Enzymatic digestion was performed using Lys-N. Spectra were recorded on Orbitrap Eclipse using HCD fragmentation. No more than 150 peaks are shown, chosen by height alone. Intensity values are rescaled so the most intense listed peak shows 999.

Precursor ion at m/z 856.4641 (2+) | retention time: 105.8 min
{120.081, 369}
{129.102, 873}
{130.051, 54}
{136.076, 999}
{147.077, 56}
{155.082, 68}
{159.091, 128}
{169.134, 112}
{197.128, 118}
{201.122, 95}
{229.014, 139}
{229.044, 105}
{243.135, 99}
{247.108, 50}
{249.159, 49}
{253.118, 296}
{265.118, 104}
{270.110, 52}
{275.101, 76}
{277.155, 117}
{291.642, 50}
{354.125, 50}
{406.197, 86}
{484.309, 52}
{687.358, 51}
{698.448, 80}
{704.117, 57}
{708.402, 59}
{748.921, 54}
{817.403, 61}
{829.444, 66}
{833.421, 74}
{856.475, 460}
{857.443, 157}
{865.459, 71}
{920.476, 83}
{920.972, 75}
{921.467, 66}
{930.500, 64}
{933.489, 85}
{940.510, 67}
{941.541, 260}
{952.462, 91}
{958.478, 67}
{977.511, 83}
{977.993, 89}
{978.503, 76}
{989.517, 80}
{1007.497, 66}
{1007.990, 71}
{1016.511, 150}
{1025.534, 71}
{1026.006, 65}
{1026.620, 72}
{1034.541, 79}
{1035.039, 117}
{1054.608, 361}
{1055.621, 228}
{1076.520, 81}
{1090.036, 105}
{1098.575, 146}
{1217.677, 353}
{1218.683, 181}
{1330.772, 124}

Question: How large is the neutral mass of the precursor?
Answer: 1710.914 Da. Working: subtract the proton mass 1.00728 from the m/z, then multiply by 2.

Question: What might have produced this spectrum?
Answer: KLLETIDQLYLEYA
Conf.: 0.99

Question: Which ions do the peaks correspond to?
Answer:
253.118,y(2)
484.309,b(4)
698.448,b(6)
941.541,b(8)
1054.608,b(9)
1217.677,b(10)
1330.772,b(11)
1026.620,a(9)
406.197,internal YLE
136.076,imm. Y
1055.621,b(9) iso1
1218.683,b(10) iso1

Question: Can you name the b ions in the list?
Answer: b4, b6, b8, b9, b10 and b11.

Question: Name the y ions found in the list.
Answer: y2.